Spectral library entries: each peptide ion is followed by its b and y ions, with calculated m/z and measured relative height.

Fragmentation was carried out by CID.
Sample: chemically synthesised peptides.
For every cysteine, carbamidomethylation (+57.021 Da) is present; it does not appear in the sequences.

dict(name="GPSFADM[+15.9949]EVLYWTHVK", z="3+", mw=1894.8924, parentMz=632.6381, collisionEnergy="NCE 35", peakList=[(242.114, 6.0, "b3"), (246.181, 2.0, "y2"), (335.687, 2.0, "y5++"), (383.240, 4.0, "y3"), (389.182, 5.0, "b4"), (417.219, 9.0, "y6++"), (460.219, 4.0, "b5"), (473.761, 8.0, "y7++"), (484.288, 13.0, "y4"), (523.295, 4.0, "y8++"), (575.246, 93.0, "b6"), (587.816, 45.0, "y9++"), (661.334, 10.0, "y10++"), (670.367, 26.0, "y5"), (718.848, 34.0, "y11++"), (722.281, 4.0, "b7"), (754.366, 100.0, "y12++"), (825.867, 5.0, "b14++"), (827.900, 93.0, "y13++"), (833.430, 38.0, "y6"), (851.324, 10.0, "b8"), (871.416, 72.0, "y14++"), (875.401, 5.0, "b15++"), (946.515, 18.0, "y7"), (950.392, 12.0, "b9"), (1045.583, 5.0, "y8"), (1063.476, 10.0, "b10"), (1226.540, 3.0, "b11")])

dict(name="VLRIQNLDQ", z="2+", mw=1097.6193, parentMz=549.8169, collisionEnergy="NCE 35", peakList=[(213.160, 4.0, "b2"), (241.676, 3.0, "b4++"), (262.103, 43.0, "y2"), (362.727, 3.0, "b6++"), (369.261, 28.0, "b3"), (375.187, 19.0, "y3"), (419.269, 15.0, "b7++"), (443.741, 5.0, "y7++"), (476.782, 55.0, "b8++"), (482.345, 13.0, "b4"), (489.230, 42.0, "y4"), (500.283, 5.0, "y8++"), (610.404, 49.0, "b5"), (617.289, 10.0, "y5"), (724.446, 29.0, "b6"), (730.373, 20.0, "y6"), (837.531, 87.0, "b7"), (886.474, 13.0, "y7"), (952.557, 100.0, "b8")])

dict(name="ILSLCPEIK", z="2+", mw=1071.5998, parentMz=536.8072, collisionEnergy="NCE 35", peakList=[(227.175, 24.0, "b2"), (260.197, 3.0, "y2"), (314.207, 5.0, "b3"), (423.723, 6.0, "y7++"), (427.292, 2.0, "b4"), (480.265, 3.0, "y8++"), (486.292, 10.0, "y4"), (587.322, 3.0, "b5"), (646.323, 17.0, "y5"), (759.407, 8.0, "y6"), (813.417, 3.0, "b7"), (846.439, 100.0, "y7"), (926.502, 3.0, "b8"), (959.523, 3.0, "y8")])

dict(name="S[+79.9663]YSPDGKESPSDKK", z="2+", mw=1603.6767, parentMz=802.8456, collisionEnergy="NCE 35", peakList=[(275.208, 42.0, "y2"), (331.069, 19.0, "b2"), (390.235, 3.0, "y3"), (418.101, 22.0, "b3"), (459.748, 2.0, "y8++"), (477.267, 2.0, "y4"), (488.259, 5.0, "y9++"), (515.154, 7.0, "b4"), (545.772, 11.0, "y10++"), (564.716, 5.0, "b10++"), (574.320, 32.0, "y5"), (594.299, 96.0, "y11++"), (630.181, 13.0, "b5"), (637.815, 71.0, "y12++"), (661.352, 43.0, "y6"), (665.745, 2.0, "b12++"), (687.202, 4.0, "b6"), (719.346, 100.0, "y13++"), (729.793, 13.0, "b13++"), (790.394, 11.0, "y7"), (918.489, 3.0, "y8"), (944.340, 9.0, "b8"), (975.511, 82.0, "y9"), (1031.372, 10.0, "b9"), (1090.537, 10.0, "y10"), (1128.425, 4.0, "b10"), (1187.590, 32.0, "y11"), (1215.457, 8.0, "b11"), (1274.622, 2.0, "y12"), (1330.484, 66.0, "b12"), (1458.578, 10.0, "b13")])

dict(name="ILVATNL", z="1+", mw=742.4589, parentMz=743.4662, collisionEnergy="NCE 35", peakList=[(227.175, 5.0, "b2"), (246.145, 9.0, "y2"), (326.244, 14.0, "b3"), (347.193, 19.0, "y3"), (397.281, 25.0, "b4"), (418.230, 41.0, "y4"), (498.329, 59.0, "b5"), (517.298, 50.0, "y5"), (612.372, 100.0, "b6"), (630.382, 10.0, "y6")])

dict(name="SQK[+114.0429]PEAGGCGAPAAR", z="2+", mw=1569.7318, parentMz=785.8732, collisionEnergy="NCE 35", peakList=[(414.246, 18.0, "y4"), (458.236, 46.0, "b3"), (485.283, 1.0, "y5"), (542.305, 4.0, "y6"), (557.259, 2.0, "y12++"), (678.328, 52.0, "y13++"), (684.331, 2.0, "b5"), (698.817, 1.0, "b14++"), (702.335, 4.0, "y7"), (755.368, 7.0, "b6"), (759.357, 12.0, "y8"), (812.390, 2.0, "b7"), (816.378, 13.0, "y9"), (869.411, 2.0, "b8"), (887.415, 6.0, "y10"), (1016.458, 2.0, "y11"), (1029.442, 2.0, "b9"), (1086.463, 2.0, "b10"), (1113.511, 100.0, "y12"), (1157.500, 14.0, "b11"), (1325.590, 1.0, "b13"), (1355.648, 2.0, "y13"), (1396.627, 2.0, "b14")])

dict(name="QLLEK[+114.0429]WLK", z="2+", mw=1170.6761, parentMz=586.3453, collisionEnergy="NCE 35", peakList=[(242.150, 29.0, "b2"), (260.197, 25.0, "y2"), (355.234, 34.0, "b3"), (363.711, 2.0, "b5++"), (409.232, 9.0, "y5++"), (446.276, 68.0, "y3"), (456.751, 9.0, "b6++"), (465.774, 95.0, "y6++"), (484.277, 16.0, "b4"), (513.293, 6.0, "b7++"), (522.316, 23.0, "y7++"), (688.414, 100.0, "y4"), (726.414, 9.0, "b5"), (817.457, 75.0, "y5"), (912.494, 11.0, "b6"), (930.541, 85.0, "y6"), (1025.578, 40.0, "b7"), (1043.625, 1.0, "y7")])

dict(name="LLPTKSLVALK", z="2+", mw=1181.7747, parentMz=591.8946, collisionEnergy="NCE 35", peakList=[(227.175, 2.0, "b2"), (430.302, 1.0, "y4"), (478.811, 100.0, "y9++"), (535.353, 3.0, "y10++"), (630.419, 3.0, "y6"), (758.513, 2.0, "y7"), (859.561, 1.0, "y8"), (956.614, 13.0, "y9")])

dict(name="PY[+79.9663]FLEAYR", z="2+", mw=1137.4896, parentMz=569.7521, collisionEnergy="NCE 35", peakList=[(175.119, 6.0, "y1"), (338.182, 11.0, "y2"), (341.090, 56.0, "b2"), (409.219, 61.0, "y3"), (488.158, 38.0, "b3"), (521.226, 1.0, "y7++"), (538.262, 44.0, "y4"), (601.242, 22.0, "b4"), (651.346, 29.0, "y5"), (730.285, 27.0, "b5"), (798.414, 100.0, "y6"), (801.322, 14.0, "b6"), (964.385, 5.0, "b7"), (1041.444, 26.0, "y7")])

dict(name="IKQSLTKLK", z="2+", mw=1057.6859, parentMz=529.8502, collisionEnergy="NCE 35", peakList=[(242.186, 22.0, "b2"), (260.197, 5.0, "y2"), (285.684, 2.0, "b5++"), (370.245, 21.0, "b3"), (388.292, 3.0, "y3"), (400.255, 9.0, "b7++"), (409.261, 27.0, "y7++"), (456.797, 6.0, "b8++"), (457.277, 5.0, "b4"), (473.308, 42.0, "y8++"), (489.340, 17.0, "y4"), (570.361, 8.0, "b5"), (602.424, 7.0, "y5"), (671.409, 10.0, "b6"), (689.456, 38.0, "y6"), (799.504, 24.0, "b7"), (817.514, 100.0, "y7"), (912.588, 18.0, "b8"), (945.609, 1.0, "y8")])